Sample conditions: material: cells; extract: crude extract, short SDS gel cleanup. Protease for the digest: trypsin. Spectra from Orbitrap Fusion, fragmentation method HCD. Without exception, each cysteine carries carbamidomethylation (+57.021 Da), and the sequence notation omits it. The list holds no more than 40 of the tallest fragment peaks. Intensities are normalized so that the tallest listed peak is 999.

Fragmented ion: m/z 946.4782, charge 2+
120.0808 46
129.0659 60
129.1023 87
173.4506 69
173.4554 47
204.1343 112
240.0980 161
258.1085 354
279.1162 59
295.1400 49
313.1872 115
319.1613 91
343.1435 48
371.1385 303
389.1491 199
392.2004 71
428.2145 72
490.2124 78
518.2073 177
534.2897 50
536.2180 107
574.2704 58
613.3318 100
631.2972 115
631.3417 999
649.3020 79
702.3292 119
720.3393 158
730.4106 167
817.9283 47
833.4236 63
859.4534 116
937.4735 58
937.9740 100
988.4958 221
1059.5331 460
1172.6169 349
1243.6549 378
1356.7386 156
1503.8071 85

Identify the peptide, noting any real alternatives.
EQMFLALAEEVPSKDGK
Chance of being right: 99%
Runners-up: n/a

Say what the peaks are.
120.08 imm(F) | 129.10 y1-H2O | 204.13 y2 | 240.10 b2-H2O | 258.11 b2 | 279.12 MF internal | 313.19 PSK internal | 319.16 y3 | 371.14 b3-H2O | 389.15 b3 | 392.20 MFL internal | 428.21 PSKD internal | 518.21 b4-H2O | 534.29 y5 | 536.22 b4 | 613.33 y6-H2O | 631.30 b5-H2O | 631.34 y6 | 649.30 b5 | 702.33 b6-H2O | 720.34 b6 | 730.41 y7 | 817.93 y15 2+ | 833.42 b7 | 859.45 y8 | 937.47 parent-H2O 2+ | 937.97 parent-H2O 2+ iso1 | 988.50 y9 | 1059.53 y10 | 1172.62 y11 | 1243.65 y12 | 1356.74 y13 | 1503.81 y14